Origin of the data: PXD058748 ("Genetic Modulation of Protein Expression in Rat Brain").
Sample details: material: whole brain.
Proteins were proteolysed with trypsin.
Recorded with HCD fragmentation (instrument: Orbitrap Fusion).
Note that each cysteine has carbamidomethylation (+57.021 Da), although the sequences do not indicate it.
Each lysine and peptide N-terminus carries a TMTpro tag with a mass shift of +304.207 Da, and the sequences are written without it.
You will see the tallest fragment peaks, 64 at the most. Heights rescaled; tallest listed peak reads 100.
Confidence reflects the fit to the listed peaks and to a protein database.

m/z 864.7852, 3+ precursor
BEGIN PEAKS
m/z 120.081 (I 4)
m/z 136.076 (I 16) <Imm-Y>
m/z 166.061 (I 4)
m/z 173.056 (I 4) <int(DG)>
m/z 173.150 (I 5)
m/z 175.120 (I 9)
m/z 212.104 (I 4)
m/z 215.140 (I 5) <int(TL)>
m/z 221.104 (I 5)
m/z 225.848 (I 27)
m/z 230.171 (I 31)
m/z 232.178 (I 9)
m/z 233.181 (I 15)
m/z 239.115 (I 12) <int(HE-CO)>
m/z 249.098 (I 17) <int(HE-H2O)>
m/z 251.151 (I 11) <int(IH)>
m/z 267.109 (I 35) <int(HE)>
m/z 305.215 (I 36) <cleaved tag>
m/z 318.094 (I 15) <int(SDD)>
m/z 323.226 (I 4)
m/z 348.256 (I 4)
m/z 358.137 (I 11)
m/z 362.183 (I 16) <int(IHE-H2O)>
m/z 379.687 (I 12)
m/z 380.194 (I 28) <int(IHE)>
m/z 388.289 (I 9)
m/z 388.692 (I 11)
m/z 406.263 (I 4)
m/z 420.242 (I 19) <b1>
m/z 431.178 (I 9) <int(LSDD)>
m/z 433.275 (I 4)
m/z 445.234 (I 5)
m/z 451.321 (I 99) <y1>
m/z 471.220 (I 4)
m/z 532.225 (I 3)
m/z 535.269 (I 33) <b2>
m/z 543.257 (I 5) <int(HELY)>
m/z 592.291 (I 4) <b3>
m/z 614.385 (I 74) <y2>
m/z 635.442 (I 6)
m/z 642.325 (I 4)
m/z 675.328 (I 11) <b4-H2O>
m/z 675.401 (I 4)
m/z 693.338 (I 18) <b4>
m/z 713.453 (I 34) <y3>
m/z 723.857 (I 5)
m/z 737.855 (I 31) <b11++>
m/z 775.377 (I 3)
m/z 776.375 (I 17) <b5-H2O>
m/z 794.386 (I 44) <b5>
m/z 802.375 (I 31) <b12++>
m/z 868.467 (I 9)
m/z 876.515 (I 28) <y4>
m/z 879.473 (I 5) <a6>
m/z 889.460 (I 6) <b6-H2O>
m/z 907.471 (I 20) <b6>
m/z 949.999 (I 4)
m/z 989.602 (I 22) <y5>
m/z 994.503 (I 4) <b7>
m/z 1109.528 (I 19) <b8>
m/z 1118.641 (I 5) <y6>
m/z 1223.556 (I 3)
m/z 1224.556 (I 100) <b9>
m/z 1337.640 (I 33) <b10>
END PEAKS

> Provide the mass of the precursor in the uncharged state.
With 1.00728 as the proton mass, (m/z − 1.00728) × 3 = 2591.334 Da.

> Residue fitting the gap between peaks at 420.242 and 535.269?
The interval measures 115.027 and matches aspartate (D), residue mass 115.027.

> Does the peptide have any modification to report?
None.

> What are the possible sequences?
DDGTTLSDDIHELYVYK - 0.99

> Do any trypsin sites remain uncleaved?
None present.

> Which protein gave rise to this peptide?
Dedicator of cyto-kinesis 3 (Dock3, F1M4N6), residues 533 to 549; it is shared, with other genes numbering 1.